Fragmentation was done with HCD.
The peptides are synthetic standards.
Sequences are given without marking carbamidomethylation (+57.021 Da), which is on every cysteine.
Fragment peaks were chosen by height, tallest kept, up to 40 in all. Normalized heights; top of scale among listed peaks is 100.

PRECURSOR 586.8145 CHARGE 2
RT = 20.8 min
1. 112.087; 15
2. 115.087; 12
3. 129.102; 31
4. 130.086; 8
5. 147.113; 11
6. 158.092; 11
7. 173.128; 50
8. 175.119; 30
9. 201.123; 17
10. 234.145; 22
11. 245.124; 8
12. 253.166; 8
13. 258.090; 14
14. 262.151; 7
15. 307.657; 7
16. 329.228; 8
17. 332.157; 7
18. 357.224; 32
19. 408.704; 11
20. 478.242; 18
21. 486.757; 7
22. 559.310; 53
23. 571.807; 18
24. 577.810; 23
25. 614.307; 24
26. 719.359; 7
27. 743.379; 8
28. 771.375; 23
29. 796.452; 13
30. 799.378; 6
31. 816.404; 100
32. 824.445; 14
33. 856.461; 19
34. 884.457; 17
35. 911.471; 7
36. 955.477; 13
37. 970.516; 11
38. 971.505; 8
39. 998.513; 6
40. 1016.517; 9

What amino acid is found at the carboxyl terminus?
R (arginine).

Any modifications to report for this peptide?
No reportable modification.

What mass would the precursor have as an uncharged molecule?
The expression (m/z − 1.00728) × 2 evaluates to 1171.614 Da.

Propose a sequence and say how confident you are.
SLRPCPLSSR
ID confidence: 99%

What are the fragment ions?
y1 175.119, y2 262.151, y6 719.359, y7 816.404, y7^2 408.704, y8^2 486.757, b2 201.123, b3 357.224, b5 614.307, b5^2 307.657, b7 824.445, b8 911.471, b9 998.513, y1-NH3 158.092, y2-NH3 245.124, y3-NH3 332.157, y7-NH3 799.378, y8-NH3 955.477, y8-NH3^2 478.242, a2 173.128, a3 329.228, a7 796.452, a9 970.516, precursor-H2O^2 577.810, int PC 258.090, immonium R-NH3 112.087

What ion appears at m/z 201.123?
Ion b2 is the peak at m/z 201.123: the first 2 residues (SL), charge 1+.

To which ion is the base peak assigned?
The annotation at m/z 816.404 is y7, which stands for the last 7 residues (PCPLSSR), charge 1+.

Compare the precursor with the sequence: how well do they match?
Calculated m/z 586.8139 implies an error of +1.1 ppm.